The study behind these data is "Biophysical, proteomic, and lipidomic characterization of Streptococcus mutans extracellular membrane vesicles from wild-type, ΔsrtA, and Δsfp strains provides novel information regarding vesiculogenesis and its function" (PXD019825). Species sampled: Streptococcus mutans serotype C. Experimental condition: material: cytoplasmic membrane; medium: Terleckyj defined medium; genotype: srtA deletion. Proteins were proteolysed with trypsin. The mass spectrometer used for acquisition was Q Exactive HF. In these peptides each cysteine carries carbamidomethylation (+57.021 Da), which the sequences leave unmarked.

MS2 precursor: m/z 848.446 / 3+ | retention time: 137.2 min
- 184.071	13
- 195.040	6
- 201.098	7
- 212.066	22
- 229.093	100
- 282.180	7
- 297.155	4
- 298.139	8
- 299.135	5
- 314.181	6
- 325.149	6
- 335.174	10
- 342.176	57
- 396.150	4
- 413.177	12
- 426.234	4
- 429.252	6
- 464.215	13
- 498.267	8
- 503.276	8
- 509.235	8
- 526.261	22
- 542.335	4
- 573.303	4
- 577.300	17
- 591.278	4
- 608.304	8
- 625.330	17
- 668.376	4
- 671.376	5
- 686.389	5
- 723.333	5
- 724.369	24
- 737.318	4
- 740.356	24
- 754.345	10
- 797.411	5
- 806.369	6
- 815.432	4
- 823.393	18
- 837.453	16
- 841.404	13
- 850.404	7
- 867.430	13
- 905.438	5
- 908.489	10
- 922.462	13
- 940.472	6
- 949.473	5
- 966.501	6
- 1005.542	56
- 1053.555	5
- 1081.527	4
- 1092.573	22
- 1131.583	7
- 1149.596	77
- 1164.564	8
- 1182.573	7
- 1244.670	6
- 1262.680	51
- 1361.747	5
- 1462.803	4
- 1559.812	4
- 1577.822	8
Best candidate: NNIPSNNLVDTVIGSPALFLEGMK, secure, 99%
Modifications: none | Formula: C112H183N29O36S | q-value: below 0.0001 | Protein match: Triosephosphate isomerase (tpiA, P72484) | Order not fixed by the main ion series: P4-S5, G22-K24
Fragment ions:
201.098,a(2)+
212.066,b(2)-NH3+
229.093,b(2)+
282.180,int. PAL
299.135,int. PSN
314.181,a(3)+
325.149,b(3)-NH3+
335.174,y(3)+
342.176,b(3)+
413.177,int. PSNN
429.252,int. PALF
464.215,y(4)+
498.267,a(5)+
503.276,y(9)++
509.235,b(5)-NH3+
526.261,b(5)+
542.335,int. PALFL
577.300,y(5)+
625.330,int. PSNNLV
671.376,int. PALFLE
724.369,y(6)+
737.318,b(7)-NH3+
754.345,b(7)+
837.453,y(7)+
850.404,b(8)-NH3+
867.430,b(8)+
908.489,y(8)+
949.473,b(9)-NH3+
966.501,b(9)+
1005.542,y(9)+
1081.527,b(10)+
1092.573,y(10)+
1131.583,y(11)-H2O+
1149.596,y(11)+
1164.564,b(11)-H2O+
1182.573,b(11)+
1244.670,y(12)-H2O+
1262.680,y(12)+
1361.747,y(13)+
1462.803,y(14)+
1559.812,y(15)-H2O+
1577.822,y(15)+